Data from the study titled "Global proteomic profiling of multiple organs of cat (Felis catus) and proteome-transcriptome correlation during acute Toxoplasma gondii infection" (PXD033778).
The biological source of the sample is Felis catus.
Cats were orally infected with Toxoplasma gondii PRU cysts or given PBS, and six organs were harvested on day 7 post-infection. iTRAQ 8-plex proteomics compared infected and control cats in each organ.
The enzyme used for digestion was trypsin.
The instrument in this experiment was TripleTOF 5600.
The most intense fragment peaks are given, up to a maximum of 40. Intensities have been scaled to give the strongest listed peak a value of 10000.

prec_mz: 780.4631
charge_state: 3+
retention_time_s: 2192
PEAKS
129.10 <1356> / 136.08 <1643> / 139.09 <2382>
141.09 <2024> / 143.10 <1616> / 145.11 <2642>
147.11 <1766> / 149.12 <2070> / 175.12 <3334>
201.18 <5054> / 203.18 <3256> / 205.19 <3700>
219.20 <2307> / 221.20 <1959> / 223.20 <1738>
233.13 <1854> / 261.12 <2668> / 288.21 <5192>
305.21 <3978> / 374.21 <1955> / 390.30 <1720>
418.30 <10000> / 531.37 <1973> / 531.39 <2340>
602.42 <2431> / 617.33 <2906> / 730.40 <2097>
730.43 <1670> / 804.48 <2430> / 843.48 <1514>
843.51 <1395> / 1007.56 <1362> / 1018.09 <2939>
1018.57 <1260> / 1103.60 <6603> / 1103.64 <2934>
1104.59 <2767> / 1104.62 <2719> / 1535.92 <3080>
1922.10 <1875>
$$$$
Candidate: (itraq8)-ILASDK(itraq8)PYILAEELR
Match confidence: firm
PTMs: an iTRAQ 8-plex tag on the N-terminus and an iTRAQ 8-plex tag on K6 | Formula: C93[13C]14H179N25[15N]2O30 | Theoretical neutral mass: 2338.3722 Da | Error: -2.0 ppm | Explained intensity: 54% | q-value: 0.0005 | Source protein: Actinin alpha 2 (ACTN2, A0ABI7XGL5) | Protein positions: 837-851
Fragment ions: 418.30 (b1), 1103.60 (y9), 288.21 (y2), 305.21 (cleaved tag), 175.12 (y1), 1535.92 (y10), 1018.09 (b13-NH3^2), 617.33 (y5), 261.12 (int PY), 602.42 (b3), 804.48 (b5), 531.39 (b2), 730.40 (y6), 1922.10 (y14), 233.13 (int PY-CO), 390.30 (a1), 136.08 (imm(Y)), 843.48 (y7)